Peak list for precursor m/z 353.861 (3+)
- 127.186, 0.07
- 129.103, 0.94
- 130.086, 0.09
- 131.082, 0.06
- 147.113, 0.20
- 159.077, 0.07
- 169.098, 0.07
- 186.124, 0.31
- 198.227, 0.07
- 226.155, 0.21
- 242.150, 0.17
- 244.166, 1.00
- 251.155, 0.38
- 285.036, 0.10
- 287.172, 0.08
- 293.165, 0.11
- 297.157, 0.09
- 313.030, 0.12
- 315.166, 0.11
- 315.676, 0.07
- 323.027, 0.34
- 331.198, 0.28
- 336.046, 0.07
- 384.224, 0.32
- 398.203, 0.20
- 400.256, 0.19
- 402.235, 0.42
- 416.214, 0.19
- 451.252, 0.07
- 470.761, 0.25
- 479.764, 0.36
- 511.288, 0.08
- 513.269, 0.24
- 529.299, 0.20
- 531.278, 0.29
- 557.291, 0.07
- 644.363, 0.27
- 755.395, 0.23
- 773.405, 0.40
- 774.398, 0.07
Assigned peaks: 129.103 y1-H2O | 130.086 y1-NH3 | 131.082 internal-AS-CO | 147.113 y1 | 159.077 internal-AS | 226.155 y2-H2O | 244.166 y2 | 315.676 y6++ | 331.198 y3 | 384.224 y4-H2O | 402.235 y4 | 470.761 y9-H2O++ | 479.764 y9++ | 511.288 b5-H2O | 513.269 y5-H2O | 529.299 b5 | 531.278 y5
Suggested sequence: TAEKVEASPK
Est. probability: 99%
PTMs: none
Monoisotopic mass: 1058.5608 Da
Bond coverage: 7 of 9
Order not shown by the fragments: A2-K4

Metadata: Protein digestion was performed with trypsin. Fragmented using HCD.